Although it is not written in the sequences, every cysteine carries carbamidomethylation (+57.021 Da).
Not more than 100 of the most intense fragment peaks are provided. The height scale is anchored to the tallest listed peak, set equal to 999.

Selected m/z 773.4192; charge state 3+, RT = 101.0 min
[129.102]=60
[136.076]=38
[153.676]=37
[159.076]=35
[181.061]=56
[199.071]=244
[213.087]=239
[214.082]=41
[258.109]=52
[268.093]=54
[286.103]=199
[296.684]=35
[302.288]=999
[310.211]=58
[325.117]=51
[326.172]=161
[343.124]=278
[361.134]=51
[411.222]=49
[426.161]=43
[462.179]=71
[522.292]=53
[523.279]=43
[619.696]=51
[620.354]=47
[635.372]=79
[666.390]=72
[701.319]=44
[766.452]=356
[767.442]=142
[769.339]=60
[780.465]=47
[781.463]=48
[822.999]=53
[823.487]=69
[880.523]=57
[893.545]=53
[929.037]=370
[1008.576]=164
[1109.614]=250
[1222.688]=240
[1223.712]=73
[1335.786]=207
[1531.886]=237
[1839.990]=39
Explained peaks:
411.222 → y3
780.465 → y6
893.545 → y7
1008.576 → y8
1109.614 → y9
1222.688 → y10
1335.786 → y11
1531.886 → y13
766.452 → y13(2+)
822.999 → y14(2+)
880.523 → y15(2+)
929.037 → y16(2+)
361.134 → b4
462.179 → b5
129.102 → y1-H2O
199.071 → b2-H2O
286.103 → b3-H2O
343.124 → b4-H2O
769.339 → b8-H2O
159.076 → GT internal
213.087 → PD internal
310.211 → LPV internal
326.172 → PDL internal
522.292 → PDLPV internal
635.372 → PDLPVL internal
136.076 → imm. Y
781.463 → y6 13C
Peptide candidates:
1) (+42.01)-SSSGTPDLPVLLTDLKIQYTK: 0.99
Chemical formula: C104H172N24O35
Bond coverage: 12 of 20
Residues whose order the peaks leave open: S1-G4, P9-V10, K16-Q18, Y19-K21

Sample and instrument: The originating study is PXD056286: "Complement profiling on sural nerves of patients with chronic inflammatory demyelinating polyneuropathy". Organism of origin: Homo sapiens. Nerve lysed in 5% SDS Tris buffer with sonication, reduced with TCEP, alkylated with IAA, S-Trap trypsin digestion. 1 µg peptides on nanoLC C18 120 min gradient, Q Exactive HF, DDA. Sample conditions: material: sural nerve. The protein sample was treated with trypsin for digestion. Data were collected with HCD fragmentation on Q Exactive HF.